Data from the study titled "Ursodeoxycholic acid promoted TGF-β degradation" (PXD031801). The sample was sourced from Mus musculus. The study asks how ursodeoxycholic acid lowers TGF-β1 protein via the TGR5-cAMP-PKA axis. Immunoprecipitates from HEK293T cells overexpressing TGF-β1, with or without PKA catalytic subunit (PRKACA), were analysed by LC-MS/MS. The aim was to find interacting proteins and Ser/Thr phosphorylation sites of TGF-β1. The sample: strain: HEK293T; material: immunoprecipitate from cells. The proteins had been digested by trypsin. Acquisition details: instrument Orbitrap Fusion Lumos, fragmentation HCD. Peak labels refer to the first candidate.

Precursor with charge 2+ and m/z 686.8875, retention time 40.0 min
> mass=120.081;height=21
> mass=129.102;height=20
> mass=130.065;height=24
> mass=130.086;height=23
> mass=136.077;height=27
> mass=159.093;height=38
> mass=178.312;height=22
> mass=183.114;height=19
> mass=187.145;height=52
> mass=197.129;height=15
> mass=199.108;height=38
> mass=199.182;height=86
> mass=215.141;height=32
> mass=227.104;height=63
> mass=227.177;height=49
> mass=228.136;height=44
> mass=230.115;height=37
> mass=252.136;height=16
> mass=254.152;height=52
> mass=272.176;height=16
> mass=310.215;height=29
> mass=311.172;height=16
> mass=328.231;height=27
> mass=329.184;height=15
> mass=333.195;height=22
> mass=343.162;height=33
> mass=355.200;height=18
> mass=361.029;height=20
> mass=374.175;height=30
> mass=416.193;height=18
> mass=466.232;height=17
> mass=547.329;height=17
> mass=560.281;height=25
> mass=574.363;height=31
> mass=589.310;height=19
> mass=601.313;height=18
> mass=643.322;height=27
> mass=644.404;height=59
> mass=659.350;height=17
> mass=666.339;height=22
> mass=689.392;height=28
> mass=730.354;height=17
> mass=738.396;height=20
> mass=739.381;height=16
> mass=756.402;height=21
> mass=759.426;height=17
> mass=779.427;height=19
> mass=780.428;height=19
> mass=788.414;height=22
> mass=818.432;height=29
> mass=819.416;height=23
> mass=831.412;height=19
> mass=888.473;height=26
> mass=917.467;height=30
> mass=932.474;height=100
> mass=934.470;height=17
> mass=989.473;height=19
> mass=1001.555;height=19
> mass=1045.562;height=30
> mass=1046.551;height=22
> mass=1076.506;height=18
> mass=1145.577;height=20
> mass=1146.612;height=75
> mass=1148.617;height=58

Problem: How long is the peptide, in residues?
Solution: Residue count: 13.

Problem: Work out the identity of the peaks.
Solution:
ion	m/z
y1-H2O	129.102
y1-NH3	130.086
a2	199.182
b2	227.177
b3-H2O	310.215
int. TIN-H2O	311.172
b3	328.231
int. TIN	329.184
y6	574.363
y7	689.392
y8	818.432
y9	932.474
y10	1045.562
y11	1146.612

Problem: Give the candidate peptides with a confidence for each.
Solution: ILTINEDGSLGLK - 0.99

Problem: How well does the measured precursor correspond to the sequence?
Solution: Referenced to the computed m/z of 686.8877, the error is -0.4 ppm.

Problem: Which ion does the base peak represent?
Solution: Ion: y9. m/z: 932.474. Corresponds to the last 9 residues (NEDGSLGLK), charge 1+.

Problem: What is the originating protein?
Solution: Zinc finger protein 148 (Znf148, Q61624), residues 154 to 166; the same sequence is also encoded elsewhere (other genes: 1).